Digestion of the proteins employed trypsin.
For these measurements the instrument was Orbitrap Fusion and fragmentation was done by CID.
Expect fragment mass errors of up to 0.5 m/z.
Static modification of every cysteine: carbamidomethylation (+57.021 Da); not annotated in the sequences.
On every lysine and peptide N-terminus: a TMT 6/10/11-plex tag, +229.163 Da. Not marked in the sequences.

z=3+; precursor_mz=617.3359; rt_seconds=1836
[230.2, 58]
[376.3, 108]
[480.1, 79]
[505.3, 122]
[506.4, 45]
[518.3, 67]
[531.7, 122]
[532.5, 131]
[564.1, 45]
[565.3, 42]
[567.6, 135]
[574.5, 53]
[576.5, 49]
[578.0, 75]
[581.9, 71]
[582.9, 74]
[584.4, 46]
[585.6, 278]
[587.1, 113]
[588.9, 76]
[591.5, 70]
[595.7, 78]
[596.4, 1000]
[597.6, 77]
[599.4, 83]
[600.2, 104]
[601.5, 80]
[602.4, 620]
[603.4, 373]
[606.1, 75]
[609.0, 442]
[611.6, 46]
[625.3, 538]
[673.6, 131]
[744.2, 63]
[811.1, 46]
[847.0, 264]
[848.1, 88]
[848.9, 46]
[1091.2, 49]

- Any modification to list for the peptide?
  No, there is none to report.

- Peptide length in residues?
  Length: 10 residues.

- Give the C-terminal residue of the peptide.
  Lysine, written K.

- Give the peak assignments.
  y1+ +K	376.3
y3+ +PE	602.4
b5++	531.7
b6++ +A	567.6
b7++ +D	625.3
y3-H2O+	584.4
y2+ or b2+	505.3
y8++ or b8++	673.6
parent-H2O+++	611.6

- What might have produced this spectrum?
  - CDKAEADPEK [secure]